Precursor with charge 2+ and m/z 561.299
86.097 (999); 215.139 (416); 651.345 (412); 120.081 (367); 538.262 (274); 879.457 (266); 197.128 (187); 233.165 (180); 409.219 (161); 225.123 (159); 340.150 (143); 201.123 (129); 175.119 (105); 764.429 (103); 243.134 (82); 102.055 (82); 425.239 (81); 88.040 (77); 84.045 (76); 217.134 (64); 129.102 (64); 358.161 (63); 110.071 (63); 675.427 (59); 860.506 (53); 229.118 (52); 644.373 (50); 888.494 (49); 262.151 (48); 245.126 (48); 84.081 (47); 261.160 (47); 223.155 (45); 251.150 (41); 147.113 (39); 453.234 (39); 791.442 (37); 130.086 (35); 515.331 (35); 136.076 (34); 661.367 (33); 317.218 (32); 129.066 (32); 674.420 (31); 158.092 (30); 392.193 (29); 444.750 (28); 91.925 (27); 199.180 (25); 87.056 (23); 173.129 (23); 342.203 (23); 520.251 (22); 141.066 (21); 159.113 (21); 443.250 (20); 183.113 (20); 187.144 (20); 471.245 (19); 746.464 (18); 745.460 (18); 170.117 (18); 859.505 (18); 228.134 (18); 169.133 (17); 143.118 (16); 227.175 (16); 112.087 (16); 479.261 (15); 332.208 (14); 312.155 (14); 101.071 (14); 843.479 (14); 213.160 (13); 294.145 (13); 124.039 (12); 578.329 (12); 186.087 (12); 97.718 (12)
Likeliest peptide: ELDILEFSR
Match confidence: 0.90
Runners-up: none
Calculated monoisotopic mass: 1120.5764 Da
Backbone bonds with an ion: 7 of 8
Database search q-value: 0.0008
Order not fixed by the main ion series: E1-L2
Fragment annotation: imm(E-H2O) at 84.05, imm(L/I) at 86.10, imm(D) at 88.04, a1 at 102.06, imm(R-NH3) at 112.09, imm(F) at 120.08, y1-NH3 at 158.09, y1 at 175.12, internal IL-CO at 199.18, internal LD-CO at 201.12, a2 at 215.14, b2-H2O at 225.12, internal IL at 227.18, internal LD at 229.12, b2 at 243.13, y2-NH3 at 245.13, y2 at 262.15, b3-H2O at 340.15, internal LDI at 342.20, b3 at 358.16, y3-NH3 at 392.19, y3 at 409.22, a4 at 443.25, b4-H2O at 453.23, b4 at 471.25, y4-H2O at 520.25, y4 at 538.26, y5 at 651.35, y6 at 764.43, y7 at 879.46
Likely interfering peptide: HIVEVTIPFEGGLLR (3+, m/z 560.66): b2 at 251.15, b4 at 479.26, y5 at 515.33, b5 at 578.33, y6 at 644.37, y7 at 791.44, y8 at 888.49

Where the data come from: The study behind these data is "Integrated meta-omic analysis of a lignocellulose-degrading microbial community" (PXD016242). Sample conditions: organism: SEM1b microbial consortium (Ruminiclostridium thermocellum, Coprothermobacter proteolyticus, Methanothermobacter thermautotrophicus and others); material: cells from culture; medium: spruce cellulose medium; time: 13 h. Proteins were proteolysed with trypsin. Fragmentation by HCD; spectra measured on Q Exactive.